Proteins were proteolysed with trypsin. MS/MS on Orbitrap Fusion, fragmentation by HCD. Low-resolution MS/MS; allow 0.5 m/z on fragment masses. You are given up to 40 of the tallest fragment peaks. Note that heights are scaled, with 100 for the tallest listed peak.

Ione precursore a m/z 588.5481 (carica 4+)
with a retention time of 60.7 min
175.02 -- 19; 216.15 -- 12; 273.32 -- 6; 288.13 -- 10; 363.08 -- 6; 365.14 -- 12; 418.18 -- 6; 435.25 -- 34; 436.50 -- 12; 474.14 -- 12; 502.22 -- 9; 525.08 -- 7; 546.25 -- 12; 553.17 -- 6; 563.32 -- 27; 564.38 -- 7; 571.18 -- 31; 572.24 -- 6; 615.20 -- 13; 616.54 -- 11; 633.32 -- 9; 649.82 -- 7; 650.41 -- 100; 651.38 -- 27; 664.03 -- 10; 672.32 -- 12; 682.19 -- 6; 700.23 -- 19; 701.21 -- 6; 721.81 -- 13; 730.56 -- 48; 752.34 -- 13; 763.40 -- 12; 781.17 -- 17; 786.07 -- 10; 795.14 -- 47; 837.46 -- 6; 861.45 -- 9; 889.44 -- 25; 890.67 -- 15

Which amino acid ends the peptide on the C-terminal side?
Arginine (R).

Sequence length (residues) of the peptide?
The peptide is 20 residues long.

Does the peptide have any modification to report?
No.

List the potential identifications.
INHHLHHPPSSSDEISQFLR
Conf.: very high

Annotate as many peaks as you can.
650.41: y5, 730.56: b13(2+), 795.14: b14(2+), 435.25: y3, 651.38: y5 isotope, 563.32: y4, 889.44: b7, 175.02: y1, 615.20: b5, 752.34: b6, 721.81: b13-17(2+) or b13-18(2+), 763.40: y6, 546.25: y4-17, 365.14: b3, 664.03: b12-18(2+), 288.13: y2, 502.22: b4, 861.45: a7, 633.32: y5-17, 564.38: y4 isotope, 418.18: y3-17

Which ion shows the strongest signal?
m/z: 650.41 | Ion: y5 | Description: the last 5 residues (SQFLR), charge 1+